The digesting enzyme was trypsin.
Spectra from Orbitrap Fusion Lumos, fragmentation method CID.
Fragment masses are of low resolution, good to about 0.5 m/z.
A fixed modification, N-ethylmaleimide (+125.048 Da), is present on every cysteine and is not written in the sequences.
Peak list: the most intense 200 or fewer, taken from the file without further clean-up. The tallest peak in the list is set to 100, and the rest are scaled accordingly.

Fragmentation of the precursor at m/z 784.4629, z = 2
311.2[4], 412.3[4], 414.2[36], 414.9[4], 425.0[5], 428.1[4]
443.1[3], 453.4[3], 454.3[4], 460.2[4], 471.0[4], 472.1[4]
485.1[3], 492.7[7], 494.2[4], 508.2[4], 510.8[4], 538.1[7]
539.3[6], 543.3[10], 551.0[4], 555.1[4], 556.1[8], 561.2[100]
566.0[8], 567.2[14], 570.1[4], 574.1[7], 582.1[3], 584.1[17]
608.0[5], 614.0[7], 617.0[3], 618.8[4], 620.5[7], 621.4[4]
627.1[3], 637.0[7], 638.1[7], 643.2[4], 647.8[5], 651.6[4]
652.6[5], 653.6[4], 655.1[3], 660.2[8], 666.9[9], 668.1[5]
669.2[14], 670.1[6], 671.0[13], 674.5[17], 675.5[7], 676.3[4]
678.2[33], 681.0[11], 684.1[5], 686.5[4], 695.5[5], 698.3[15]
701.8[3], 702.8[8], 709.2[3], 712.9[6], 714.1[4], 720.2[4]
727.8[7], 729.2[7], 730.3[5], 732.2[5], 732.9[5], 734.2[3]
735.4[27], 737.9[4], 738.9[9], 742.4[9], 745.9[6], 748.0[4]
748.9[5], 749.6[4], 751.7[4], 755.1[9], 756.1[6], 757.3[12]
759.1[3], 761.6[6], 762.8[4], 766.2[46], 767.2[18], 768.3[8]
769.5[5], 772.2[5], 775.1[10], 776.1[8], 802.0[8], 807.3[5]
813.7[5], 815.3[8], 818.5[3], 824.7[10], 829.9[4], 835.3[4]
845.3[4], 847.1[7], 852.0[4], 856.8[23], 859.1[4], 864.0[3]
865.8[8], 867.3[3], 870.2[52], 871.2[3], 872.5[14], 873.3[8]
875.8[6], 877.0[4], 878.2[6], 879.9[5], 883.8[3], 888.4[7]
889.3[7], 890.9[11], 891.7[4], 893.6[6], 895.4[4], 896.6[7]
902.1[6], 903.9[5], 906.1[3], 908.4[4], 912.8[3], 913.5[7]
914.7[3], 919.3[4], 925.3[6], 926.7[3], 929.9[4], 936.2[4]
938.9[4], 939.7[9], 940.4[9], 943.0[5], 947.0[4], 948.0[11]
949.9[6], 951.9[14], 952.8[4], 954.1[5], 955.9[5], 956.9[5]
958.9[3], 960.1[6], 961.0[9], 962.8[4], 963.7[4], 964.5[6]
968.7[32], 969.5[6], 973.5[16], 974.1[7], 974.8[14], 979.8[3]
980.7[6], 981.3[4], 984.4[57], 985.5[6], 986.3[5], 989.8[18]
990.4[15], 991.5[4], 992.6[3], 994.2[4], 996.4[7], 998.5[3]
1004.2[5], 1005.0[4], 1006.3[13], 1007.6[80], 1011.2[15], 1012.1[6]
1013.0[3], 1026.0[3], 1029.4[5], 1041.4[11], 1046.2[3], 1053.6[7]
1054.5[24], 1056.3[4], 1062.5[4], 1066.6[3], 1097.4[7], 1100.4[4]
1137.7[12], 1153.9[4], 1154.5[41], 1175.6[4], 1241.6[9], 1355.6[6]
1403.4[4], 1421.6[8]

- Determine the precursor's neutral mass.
  The neutral mass is 1566.911 Da, from (m/z − 1.00728) × 2.

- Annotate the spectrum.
  561.2 (y5); 660.2 (y6); 870.2 (y8); 984.4 (y9); 1154.5 (y11); 1241.6 (y12); 678.2 (y13(2+)); 584.1 (b6); 698.3 (b7); 908.4 (b9); 1007.6 (b10); 1421.6 (b14); 543.3 (y5-H2O); 566.0 (b6-H2O); 567.2 (b6-NH3); 990.4 (b10-NH3); 414.2 (y4 or b4); 871.2 (y8 iso1); 985.5 (y9 iso1); 991.5 (b10-NH3 iso1)

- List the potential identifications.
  {"LVNSGINPLVFPGLK": 0.99}

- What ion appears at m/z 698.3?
  The m/z 698.3 peak is b7, meaning the first 7 residues (LVNSGIN), charge 1+.

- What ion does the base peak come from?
  m/z 561.2: y5, the last 5 residues (FPGLK), charge 1+.

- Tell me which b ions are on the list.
  b6, b7, b9, b10 and b14.

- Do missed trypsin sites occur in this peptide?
  No.